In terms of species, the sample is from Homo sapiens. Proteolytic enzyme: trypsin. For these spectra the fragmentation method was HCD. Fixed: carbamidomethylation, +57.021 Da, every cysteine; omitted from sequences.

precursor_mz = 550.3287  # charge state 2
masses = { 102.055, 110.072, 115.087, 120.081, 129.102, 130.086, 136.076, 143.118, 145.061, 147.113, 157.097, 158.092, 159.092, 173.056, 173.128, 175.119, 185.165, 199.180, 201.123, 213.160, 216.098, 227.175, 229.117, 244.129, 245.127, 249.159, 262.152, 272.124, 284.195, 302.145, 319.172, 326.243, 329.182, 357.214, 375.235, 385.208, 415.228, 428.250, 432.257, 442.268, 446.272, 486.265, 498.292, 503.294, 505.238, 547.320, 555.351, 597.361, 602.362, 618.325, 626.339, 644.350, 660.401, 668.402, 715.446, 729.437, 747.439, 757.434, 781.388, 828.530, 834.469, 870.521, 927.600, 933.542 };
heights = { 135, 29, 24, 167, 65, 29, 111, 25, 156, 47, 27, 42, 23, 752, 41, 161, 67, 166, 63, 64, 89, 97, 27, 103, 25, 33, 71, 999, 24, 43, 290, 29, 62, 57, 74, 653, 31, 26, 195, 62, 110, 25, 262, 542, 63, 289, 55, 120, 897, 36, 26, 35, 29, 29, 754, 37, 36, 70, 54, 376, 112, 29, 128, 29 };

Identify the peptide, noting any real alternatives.
[Carbamyl]-EVLLVALGSR (99%)

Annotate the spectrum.
102.06  imm(E)
145.06  a1
158.09  y1-NH3
173.06  b1
175.12  y1
185.17  int(VL-CO)
199.18  int(LL-CO)
213.16  int(VL)
227.18  int(LL)
244.13  a2
245.13  y2-NH3
262.15  y2
272.12  b2
284.20  int(LVA)
302.15  y3-NH3
319.17  y3
326.24  int(VLL)
329.18  int(ALGS)
357.21  a3
385.21  b3
415.23  y4-NH3
432.26  y4
486.27  y5-NH3
498.29  b4
503.29  y5
597.36  b5
602.36  y6
668.40  b6
715.45  y7
828.53  y8
927.60  y9

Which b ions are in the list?
b1, b2, b3, b4, b5 and b6.